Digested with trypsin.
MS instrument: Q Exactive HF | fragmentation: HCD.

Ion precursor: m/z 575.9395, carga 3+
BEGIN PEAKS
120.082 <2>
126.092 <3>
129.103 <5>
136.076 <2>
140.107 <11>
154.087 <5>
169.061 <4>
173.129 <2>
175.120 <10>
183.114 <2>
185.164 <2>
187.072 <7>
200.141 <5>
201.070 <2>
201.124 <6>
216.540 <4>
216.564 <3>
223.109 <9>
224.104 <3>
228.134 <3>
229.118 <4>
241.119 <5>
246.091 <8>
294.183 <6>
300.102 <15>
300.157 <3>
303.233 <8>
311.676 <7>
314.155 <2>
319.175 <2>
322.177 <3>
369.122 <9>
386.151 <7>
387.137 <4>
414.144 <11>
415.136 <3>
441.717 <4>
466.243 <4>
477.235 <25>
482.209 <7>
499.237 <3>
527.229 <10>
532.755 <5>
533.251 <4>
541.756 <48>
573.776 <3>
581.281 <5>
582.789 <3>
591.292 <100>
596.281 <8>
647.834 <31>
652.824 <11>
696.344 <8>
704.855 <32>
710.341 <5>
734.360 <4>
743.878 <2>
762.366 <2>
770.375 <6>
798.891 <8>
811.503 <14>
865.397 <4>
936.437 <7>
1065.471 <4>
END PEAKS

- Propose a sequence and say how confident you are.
  EGMNIVEAMERFGSR
Probability correct: 0.99

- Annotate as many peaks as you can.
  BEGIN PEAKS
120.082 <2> [imm. F]
126.092 <3> [?]
129.103 <5> [?]
136.076 <2> [?]
140.107 <11> [?]
154.087 <5> [?]
169.061 <4> [b(2)-H2O]
173.129 <2> [?]
175.120 <10> [y(1)]
183.114 <2> [?]
185.164 <2> [?]
187.072 <7> [b(2)]
200.141 <5> [int. NI-CO]
201.070 <2> [?]
201.124 <6> [int. VE-CO]
216.540 <4> [?]
216.564 <3> [?]
223.109 <9> [?]
224.104 <3> [?]
228.134 <3> [int. NI]
229.118 <4> [int. VE]
241.119 <5> [?]
246.091 <8> [int. MN]
294.183 <6> [?]
300.102 <15> [b(3)-H2O]
300.157 <3> [int. VEA]
303.233 <8> [?]
311.676 <7> [y(5)^2]
314.155 <2> [?]
319.175 <2> [y(3)]
322.177 <3> [?]
369.122 <9> [?]
386.151 <7> [?]
387.137 <4> [?]
414.144 <11> [b(4)-H2O]
415.136 <3> [?]
441.717 <4> [y(7)^2]
466.243 <4> [y(4)]
477.235 <25> [y(8)^2]
482.209 <7> [?]
499.237 <3> [?]
527.229 <10> [b(5)-H2O]
532.755 <5> [y(9)-H2O^2]
533.251 <4> [y(9)-NH3^2]
541.756 <48> [y(9)^2]
573.776 <3> [?]
581.281 <5> [?]
582.789 <3> [?]
591.292 <100> [y(10)^2]
596.281 <8> [?]
647.834 <31> [y(11)^2]
652.824 <11> [?]
696.344 <8> [y(12)-NH3^2]
704.855 <32> [y(12)^2]
710.341 <5> [?]
734.360 <4> [y(6)-NH3]
743.878 <2> [?]
762.366 <2> [?]
770.375 <6> [y(13)^2]
798.891 <8> [y(14)^2]
811.503 <14> [?]
865.397 <4> [y(7)-NH3]
936.437 <7> [y(8)-NH3]
1065.471 <4> [y(9)-NH3]
END PEAKS

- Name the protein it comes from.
  Peptidyl-prolyl cis-trans isomerase A (PPIA, P62937), residues 134 to 148.

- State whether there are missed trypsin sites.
  1 altogether: after R11.

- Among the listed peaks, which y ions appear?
  y1, y3, y4, y5, y7, y8, y9, y10, y11, y12, y13 and y14.